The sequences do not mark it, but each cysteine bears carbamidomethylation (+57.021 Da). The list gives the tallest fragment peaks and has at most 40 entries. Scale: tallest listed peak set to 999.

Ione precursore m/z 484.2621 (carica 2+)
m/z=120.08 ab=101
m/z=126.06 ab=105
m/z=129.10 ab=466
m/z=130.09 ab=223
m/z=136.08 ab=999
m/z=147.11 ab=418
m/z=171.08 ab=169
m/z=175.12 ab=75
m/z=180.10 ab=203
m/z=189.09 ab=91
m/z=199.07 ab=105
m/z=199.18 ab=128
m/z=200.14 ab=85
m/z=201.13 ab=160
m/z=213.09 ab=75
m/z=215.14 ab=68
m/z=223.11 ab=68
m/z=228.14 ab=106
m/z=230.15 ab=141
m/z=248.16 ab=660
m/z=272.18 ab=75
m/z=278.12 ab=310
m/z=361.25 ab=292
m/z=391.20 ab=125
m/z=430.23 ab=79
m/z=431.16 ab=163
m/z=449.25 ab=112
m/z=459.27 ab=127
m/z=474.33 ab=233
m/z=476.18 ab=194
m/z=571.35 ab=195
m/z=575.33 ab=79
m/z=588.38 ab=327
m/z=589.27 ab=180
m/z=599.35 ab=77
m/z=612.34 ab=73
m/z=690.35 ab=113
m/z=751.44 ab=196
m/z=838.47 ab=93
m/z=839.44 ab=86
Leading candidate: ESYNLITK, 99%
PTMs: none; Elemental formula: C43H70N10O15; Monoisotopic mass: 966.5022 Da; Bond coverage: 7 of 7; Order taken from the database: none
Ions assigned:
m/z 129.10: y1-H2O
m/z 130.09: y1-NH3
m/z 136.08: immonium Y
m/z 147.11: y1
m/z 189.09: a2
m/z 199.07: b2-H2O
m/z 200.14: internal-NL-CO
m/z 215.14: internal-IT
m/z 228.14: internal-NL
m/z 230.15: y2-H2O
m/z 248.16: y2
m/z 278.12: internal-YN
m/z 361.25: y3
m/z 391.20: internal-YNL
m/z 474.33: y4
m/z 476.18: b4-H2O
m/z 571.35: y5-NH3
m/z 588.38: y5
m/z 589.27: b5-H2O
m/z 751.44: y6
m/z 838.47: y7

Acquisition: Protein digestion was performed with trypsin. Peptides were fragmented with HCD and the spectra were recorded on Orbitrap Fusion Lumos.